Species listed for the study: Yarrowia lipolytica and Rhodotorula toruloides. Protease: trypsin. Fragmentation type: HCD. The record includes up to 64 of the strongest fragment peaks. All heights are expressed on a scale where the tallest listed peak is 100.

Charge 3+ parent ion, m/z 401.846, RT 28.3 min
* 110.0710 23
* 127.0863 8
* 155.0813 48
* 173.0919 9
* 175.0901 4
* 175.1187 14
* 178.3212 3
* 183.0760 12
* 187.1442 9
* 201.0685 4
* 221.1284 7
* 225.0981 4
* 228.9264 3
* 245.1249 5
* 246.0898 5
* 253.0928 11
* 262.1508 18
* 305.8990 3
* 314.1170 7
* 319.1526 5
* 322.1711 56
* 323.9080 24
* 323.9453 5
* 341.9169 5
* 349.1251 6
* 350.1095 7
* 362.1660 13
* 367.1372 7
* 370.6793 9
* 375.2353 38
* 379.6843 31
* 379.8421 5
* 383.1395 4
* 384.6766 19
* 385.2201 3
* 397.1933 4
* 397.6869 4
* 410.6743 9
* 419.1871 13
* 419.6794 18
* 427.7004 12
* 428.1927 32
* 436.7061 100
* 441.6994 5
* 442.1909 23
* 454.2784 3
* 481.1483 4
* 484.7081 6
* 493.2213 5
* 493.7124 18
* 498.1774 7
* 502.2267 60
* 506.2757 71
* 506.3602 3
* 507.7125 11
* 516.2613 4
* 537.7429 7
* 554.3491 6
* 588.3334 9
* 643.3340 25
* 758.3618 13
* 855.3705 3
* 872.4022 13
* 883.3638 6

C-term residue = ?
Arginine (R)

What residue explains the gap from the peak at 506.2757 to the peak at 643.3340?
Gap 137.0583: histidine (H), residue mass 137.0589.

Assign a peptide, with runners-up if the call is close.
{"EAMNDHMLSR": "99%"}

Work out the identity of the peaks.
175.1187 y1
262.1508 y2
375.2353 y3
506.2757 y4
643.3340 y5
322.1711 y5++
758.3618 y6
379.6843 y6++
872.4022 y7
436.7061 y7++
502.2267 y8++
537.7429 y9++
245.1249 y2-NH3
370.6793 y6-H2O++
855.3705 y7-NH3
427.7004 y7-H2O++
428.1927 y7-NH3++
493.2213 y8-H2O++
493.7124 y8-NH3++
183.0760 b2-H2O
314.1170 b3-H2O
173.0919 a2
225.0981 DH-CO internal
246.0898 MN internal
253.0928 DH internal
367.1372 NDH internal
498.1774 MNDH internal
110.0710 immonium H

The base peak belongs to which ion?
The ion observed at m/z 436.7061 is y7++. It represents the last 7 residues (NDHMLSR), charge 2+.

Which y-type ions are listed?
y1, y2, y3, y4, y5, y6, y7, y8 and y9.

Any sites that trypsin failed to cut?
No missed cleavages.

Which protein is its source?
RNA helicase (AAT19DRAFT_12967, A0A2T0AD62, Rhodotorula toruloides), residues 192 to 201; it is shared, with other genes numbering 3.